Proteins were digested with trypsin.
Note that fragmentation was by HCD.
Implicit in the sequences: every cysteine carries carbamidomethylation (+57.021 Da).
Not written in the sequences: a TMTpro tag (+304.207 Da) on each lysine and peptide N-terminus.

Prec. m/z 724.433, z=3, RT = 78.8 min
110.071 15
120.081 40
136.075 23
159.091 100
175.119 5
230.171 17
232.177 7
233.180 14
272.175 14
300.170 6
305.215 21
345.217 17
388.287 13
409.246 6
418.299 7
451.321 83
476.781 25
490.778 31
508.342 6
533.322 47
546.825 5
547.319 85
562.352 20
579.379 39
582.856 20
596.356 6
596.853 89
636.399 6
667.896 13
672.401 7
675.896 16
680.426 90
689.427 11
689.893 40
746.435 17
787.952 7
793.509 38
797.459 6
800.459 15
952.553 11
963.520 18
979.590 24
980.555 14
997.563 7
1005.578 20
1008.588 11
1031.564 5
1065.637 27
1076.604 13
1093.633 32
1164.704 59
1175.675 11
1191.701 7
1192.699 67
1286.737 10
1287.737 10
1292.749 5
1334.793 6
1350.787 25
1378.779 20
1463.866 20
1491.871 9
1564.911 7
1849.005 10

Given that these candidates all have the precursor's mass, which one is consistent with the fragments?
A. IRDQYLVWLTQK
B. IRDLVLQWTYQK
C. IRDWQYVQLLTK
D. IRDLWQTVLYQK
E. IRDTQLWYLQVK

The answer is A. Totals of matched b and y ions: 19 for A, 5 for B, 4 for C, 5 for D and 4 for E.

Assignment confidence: 98%
Fragment assignments:
mz,ion
451.321,y(1)
579.379,y(2)
680.426,y(3)
793.509,y(4)
979.590,y(5)
418.299,b(1)
689.427,b(3)
345.217,b(3)++
409.246,b(4)++
980.555,b(5)
490.778,b(5)++
1093.633,b(6)
547.319,b(6)++
1192.699,b(7)
596.853,b(7)++
1378.779,b(8)
689.893,b(8)++
1491.871,b(9)
746.435,b(9)++
562.352,y(2)-NH3
672.401,b(3)-NH3
800.459,b(4)-NH3
963.520,b(5)-NH3
1076.604,b(6)-NH3
1175.675,b(7)-NH3
787.952,b(10)-H2O++
952.553,a(5)
1065.637,a(6)
1164.704,a(7)
1350.787,a(8)
1463.866,a(9)
272.175,int WL-CO
300.170,int WL
136.075,Imm-Y
159.091,Imm-W
305.215,intact tag